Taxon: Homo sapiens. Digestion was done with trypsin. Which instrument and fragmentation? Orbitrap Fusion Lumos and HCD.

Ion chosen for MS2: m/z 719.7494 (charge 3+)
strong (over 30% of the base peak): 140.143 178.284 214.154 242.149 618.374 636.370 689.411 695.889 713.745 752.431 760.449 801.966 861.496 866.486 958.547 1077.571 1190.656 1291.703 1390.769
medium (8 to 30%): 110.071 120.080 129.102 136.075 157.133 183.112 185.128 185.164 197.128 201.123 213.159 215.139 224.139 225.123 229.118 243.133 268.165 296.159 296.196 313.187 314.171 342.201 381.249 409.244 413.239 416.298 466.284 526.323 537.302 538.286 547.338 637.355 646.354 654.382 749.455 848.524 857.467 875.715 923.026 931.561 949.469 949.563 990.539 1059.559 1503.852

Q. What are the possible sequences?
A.
1. QLALEVIVTLSETAAAMLRK (99%)

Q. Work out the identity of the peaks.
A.
y10 1077.571
y12 1291.703
a2 214.154
y8 861.496
parent-H2O+++ 713.745
y14++ 752.431
y15++ 801.966
y6 689.411
y7 760.449
y18++ 958.547
y13 1390.769
b2 242.149
y16++ 866.486
y13++ 695.889
y5 618.374
y11 1190.656
b6-H2O 636.370
int(LE) 243.133
y9 990.539
b3 313.187
int(TL-H2O) 197.128
int(LEV) 342.201
y12++ 646.354
b5-NH3 538.286
y17++ 923.026
b4-NH3 409.244
y4 547.338
y1-H2O 129.102
int(ALE) 314.171
b7-H2O 749.455
b6-NH3 637.355
int(VI) 213.159
b2-H2O 224.139
int(ALEV) 413.239
b8-H2O 848.524
b9-H2O 949.563
b3-NH3 296.159
y14 1503.852
int(VT) 201.123
int(TL) 215.139
b6 654.382
int(VI-CO) 185.164
int(EV) 229.118
int(LA) 185.128
b5-H2O 537.302
int(VT-H2O) 183.112
b2-NH3 225.123
int(LA-CO) 157.133
y10-H2O 1059.559
y3 416.298

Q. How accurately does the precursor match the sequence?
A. +1.2 ppm, based on a calculated m/z of 719.7486.

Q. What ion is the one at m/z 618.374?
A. mz=618.374; ion=y5; description=the last 5 residues (AMLRK), charge 1+

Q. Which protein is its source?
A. Importin-5 (IPO5, O00410), residues 277 to 296.